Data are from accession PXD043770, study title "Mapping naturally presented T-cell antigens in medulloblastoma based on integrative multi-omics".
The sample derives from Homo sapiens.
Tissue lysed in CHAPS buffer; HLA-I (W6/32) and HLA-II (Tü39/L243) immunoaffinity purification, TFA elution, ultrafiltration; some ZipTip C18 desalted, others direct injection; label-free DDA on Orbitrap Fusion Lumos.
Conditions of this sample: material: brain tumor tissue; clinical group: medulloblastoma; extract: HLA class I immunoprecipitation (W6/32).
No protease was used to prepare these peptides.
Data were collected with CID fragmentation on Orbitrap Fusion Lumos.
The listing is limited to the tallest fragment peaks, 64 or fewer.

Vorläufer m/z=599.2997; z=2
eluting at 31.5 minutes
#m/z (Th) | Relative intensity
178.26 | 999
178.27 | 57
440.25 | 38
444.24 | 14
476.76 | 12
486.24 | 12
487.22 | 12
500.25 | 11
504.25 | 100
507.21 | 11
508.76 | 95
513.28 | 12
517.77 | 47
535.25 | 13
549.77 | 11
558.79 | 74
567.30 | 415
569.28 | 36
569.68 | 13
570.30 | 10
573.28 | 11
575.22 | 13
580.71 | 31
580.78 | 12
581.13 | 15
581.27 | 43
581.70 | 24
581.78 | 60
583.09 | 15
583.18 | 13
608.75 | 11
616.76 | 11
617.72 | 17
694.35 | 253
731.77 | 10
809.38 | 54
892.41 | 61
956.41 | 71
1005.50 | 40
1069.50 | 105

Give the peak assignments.
581.27 → y4
694.35 → y5 +L
809.38 → y6 +D
956.41 → y7 +M[Oxidation]
1069.50 → y8 +L
535.25 → y8^2
504.25 → b4
444.24 → b7^2 +LRN
508.76 → b8^2 +E
892.41 → y7-CH4SO
1005.50 → y8-CH4SO
440.25 → b4-CH4SO
486.24 → b4-H2O
487.22 → b4-NH3
500.25 → b8-NH3^2
567.30 → p-CH4SO^2
513.28 → internal LRNE

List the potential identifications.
{"KLM[Oxidation]DLRNEY": "99%"}

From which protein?
E3 ubiquitin-protein ligase RNF14 (RNF14, Q9UBS8), residues 356 to 364.

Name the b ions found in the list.
b4, b7 and b8.